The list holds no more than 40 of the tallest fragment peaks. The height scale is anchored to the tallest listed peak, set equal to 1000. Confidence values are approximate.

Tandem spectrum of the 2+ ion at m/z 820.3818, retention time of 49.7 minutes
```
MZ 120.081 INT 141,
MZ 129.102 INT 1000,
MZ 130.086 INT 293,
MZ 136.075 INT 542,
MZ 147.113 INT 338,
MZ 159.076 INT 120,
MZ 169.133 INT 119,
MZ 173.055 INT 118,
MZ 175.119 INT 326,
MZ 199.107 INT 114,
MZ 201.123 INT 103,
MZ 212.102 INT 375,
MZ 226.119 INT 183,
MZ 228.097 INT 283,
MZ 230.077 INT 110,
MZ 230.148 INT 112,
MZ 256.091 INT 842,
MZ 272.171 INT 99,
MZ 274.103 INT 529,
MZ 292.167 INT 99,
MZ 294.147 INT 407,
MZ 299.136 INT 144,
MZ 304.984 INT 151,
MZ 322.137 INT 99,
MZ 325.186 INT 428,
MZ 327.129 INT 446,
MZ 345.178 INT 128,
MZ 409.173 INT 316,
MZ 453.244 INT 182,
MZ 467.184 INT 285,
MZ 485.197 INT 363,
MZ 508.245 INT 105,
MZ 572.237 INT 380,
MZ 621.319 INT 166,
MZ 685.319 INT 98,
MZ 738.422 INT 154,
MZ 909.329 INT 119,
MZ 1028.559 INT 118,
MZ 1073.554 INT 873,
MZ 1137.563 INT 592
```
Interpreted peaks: 129.102 is y1-H2O, 130.086 is y1-NH3, 136.075 is Y immonium, 147.113 is y1, 159.076 is int. GT, 173.055 is b2, 199.107 is int. TP, 212.102 is int. PN, 230.148 is y2-CH4SO, 256.091 is b3-H2O, 274.103 is b3, 294.147 is y2, 325.186 is int. PNL, 327.129 is b4-H2O, 345.178 is y3-CH4SO, 409.173 is y3, 453.244 is int. PNLQ, 485.197 is b6-H2O, 572.237 is y4, 621.319 is y5-CH4SO, 685.319 is y5, 1073.554 is y9-CH4SO, 1137.563 is y9
Peptide call: DGTAGTPNLQLYDM(ox)K (0.99)
PTMs: oxidation on M14
Formula: C69H110N18O26S
Calculated monoisotopic mass: 1638.7559 Da
Error: -4.2 ppm
Matched intensity: 77%
Bond coverage: 8 of 14

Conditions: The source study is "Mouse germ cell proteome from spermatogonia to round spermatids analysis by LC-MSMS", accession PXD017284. The sample under study is from Mus musculus. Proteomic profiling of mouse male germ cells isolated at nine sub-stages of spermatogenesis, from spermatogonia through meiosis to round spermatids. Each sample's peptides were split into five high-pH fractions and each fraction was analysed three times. Recorded for this sample: material: male germ cells; fraction: fraction 2. Enzymatic digestion was performed using trypsin. The measurements used Q Exactive HF as the mass spectrometer and HCD for fragmentation.